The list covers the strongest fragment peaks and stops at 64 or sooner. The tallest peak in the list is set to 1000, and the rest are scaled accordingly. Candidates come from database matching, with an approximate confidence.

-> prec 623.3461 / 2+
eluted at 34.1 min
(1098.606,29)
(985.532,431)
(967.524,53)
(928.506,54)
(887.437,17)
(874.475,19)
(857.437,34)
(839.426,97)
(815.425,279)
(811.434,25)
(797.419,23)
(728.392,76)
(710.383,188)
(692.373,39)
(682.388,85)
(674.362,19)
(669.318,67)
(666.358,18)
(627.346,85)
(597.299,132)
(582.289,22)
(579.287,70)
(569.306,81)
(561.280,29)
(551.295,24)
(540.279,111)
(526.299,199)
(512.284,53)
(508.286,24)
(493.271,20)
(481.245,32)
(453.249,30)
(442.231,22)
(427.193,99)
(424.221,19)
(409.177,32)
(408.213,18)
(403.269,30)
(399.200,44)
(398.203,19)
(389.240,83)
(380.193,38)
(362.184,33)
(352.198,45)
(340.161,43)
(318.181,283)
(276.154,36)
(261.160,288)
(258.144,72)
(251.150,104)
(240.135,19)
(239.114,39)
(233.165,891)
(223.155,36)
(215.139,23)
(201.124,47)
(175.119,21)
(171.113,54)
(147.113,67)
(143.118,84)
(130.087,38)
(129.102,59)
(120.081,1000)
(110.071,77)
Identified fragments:
| m/z | ion |
|---|---|
| 120.081 | Imm-F |
| 233.165 | a2 |
| 985.532 | y9 |
| 261.160 | b2 |
| 318.181 | b3 |
| 815.425 | y7 |
| 526.299 | y4 |
| 710.383 | y6-H2O |
| 251.150 | internal HL |
| 427.193 | internal STTH |
| 627.346 | y5 |
| 143.118 | internal LG-CO |
| 389.240 | y3 |
| 110.071 | Imm-H |
| 728.392 | y6 |
| 258.144 | y2-H2O |
| 147.113 | y1 |
| 129.102 | y1-H2O |
| 171.113 | internal LG |
| 928.506 | y8 |
| 967.524 | y9-H2O |
| 201.124 | internal LS |
| 352.198 | internal THL |
| 340.161 | internal TTH |
| 239.114 | internal TH |
| 380.193 | internal HLE |
| 130.087 | y1-NH3 |
| 223.155 | internal HL-CO |
| 276.154 | y2 |
| 362.184 | internal HLE-H2O |
| 1098.606 | y10 |
| 508.286 | y4-H2O |
| 797.419 | y7-H2O |
| 493.271 | y9²⁺ |
| 408.213 | y7²⁺ |
Peptide candidates: {"FLGLSTTHLEK": 0.99}
Elemental formula: C57H92N14O17
Precursor error: +0.9 ppm
Cleavages seen: 10 of 10
Precursor neutral mass: 1244.678 Da
Residues whose order the peaks leave open: none

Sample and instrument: Conditions of this sample: run type: standard. Method used for fragmentation: HCD. The sample consists of synthetic peptides.